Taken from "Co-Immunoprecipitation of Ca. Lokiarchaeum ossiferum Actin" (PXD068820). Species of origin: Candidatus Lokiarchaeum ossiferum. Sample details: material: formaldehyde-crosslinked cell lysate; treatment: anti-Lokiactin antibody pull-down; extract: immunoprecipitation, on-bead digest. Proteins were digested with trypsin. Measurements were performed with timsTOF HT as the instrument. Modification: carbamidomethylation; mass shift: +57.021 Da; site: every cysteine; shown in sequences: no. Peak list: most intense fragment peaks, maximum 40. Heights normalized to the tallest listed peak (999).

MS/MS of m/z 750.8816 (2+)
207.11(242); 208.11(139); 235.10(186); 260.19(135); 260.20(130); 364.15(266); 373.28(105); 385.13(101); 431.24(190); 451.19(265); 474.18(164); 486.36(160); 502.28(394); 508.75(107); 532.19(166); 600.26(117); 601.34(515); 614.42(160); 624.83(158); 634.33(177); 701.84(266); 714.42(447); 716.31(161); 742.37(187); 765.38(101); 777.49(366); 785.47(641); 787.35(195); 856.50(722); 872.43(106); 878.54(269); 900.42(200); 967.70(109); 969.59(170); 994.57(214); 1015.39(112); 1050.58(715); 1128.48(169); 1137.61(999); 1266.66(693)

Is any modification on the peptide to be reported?
None to report.

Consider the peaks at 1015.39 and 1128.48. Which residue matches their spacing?
Spacing 113.09 -> leucine or isoleucine (L/I), residue mass 113.08.

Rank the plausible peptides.
SFESGDTYQIILK (confidence 99%)

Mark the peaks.
235.10 = b2 | 260.20 = y2 | 364.15 = b3 | 373.28 = y3 | 451.19 = b4 | 486.36 = y4 | 614.42 = y5 | 624.83 = y11-H2O++ | 742.37 = parent-NH3++ | 777.49 = y6 | 878.54 = y7 | 1015.39 = b9 | 1050.58 = y9 | 1128.48 = b10 | 1137.61 = y10 | 1266.66 = y11

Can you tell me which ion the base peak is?
m/z 1137.61: y10, the last 10 residues (SGDTYQIILK), charge 1+.

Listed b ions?
b2, b3, b4, b9 and b10.

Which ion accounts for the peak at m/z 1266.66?
The signal at m/z 1266.66 is annotated y11: the last 11 residues (ESGDTYQIILK), charge 1+.

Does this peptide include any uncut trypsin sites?
No.